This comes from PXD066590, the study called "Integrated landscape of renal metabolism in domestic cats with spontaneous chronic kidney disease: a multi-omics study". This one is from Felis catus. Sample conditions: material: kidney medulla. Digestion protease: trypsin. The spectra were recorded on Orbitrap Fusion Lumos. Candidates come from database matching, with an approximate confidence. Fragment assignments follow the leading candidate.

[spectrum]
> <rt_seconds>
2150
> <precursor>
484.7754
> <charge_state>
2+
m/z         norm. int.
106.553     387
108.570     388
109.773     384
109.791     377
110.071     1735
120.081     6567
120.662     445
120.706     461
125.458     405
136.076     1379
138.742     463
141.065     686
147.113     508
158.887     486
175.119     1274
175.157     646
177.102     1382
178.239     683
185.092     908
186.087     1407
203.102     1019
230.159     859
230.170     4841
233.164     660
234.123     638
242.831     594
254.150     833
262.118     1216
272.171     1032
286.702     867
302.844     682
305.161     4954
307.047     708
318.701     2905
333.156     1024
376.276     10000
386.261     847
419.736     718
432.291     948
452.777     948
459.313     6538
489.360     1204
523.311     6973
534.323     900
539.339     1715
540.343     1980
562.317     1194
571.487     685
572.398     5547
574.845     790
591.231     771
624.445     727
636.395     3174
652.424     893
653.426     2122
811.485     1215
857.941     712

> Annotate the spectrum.
y1	376.276
y2	523.311
y3	636.395
b3	186.087
b4	333.156
y2-CH4SO	459.313
y3-CH4SO	572.398
a4	305.161
precursor-CH4SO^2+	452.777
internal-GGF	262.118
imm F	120.081
cleaved tag	230.170

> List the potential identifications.
AGGFLM(ox)K(tmt) (98%)

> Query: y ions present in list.
y1, y2 and y3.